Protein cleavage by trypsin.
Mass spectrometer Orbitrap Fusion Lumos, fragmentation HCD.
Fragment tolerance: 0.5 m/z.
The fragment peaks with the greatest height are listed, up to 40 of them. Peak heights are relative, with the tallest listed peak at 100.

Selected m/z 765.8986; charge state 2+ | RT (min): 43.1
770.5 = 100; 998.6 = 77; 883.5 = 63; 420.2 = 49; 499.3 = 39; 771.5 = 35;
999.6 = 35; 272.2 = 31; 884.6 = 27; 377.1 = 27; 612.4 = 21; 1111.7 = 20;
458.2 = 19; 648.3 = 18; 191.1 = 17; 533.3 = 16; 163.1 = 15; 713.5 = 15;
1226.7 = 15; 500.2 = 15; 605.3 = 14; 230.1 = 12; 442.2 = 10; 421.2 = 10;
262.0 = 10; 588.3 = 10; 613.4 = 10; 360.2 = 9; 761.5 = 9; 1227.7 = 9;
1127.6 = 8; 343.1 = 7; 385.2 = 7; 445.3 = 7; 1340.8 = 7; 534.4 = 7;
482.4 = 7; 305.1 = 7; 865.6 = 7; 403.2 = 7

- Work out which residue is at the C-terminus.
  R, that is, arginine.

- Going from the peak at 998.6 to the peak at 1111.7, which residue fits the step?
  Subtraction gives 113.1, which matches the residue mass of leucine or isoleucine (L/I) (113.1).

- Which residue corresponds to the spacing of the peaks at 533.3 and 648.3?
  The peaks are 115.0 apart, matching aspartate (D) with residue mass 115.0.

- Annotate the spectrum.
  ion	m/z
y8	770.5
y10	998.6
y9	883.5
b3	420.2
y5	499.3
y8 M+1	771.5
y10 M+1	999.6
y2	272.2
y9 M+1	884.6
y6	612.4
y11	1111.7
b5	648.3
b1	191.1
b4	533.3
a1	163.1
y7	713.5
y12	1226.7
y5 M+1	500.2
y4	442.2
b3 M+1	421.2
y6 M+1	613.4
b6	761.5
y12 M+1	1227.7
y3	385.2
y13	1340.8
b4 M+1	534.4
y5-17	482.4
b2	305.1
y9-18	865.6
b3-17	403.2

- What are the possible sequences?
  (carb)-FNDLDLGTIGGLPR
Estimated confidence: high

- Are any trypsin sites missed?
  None.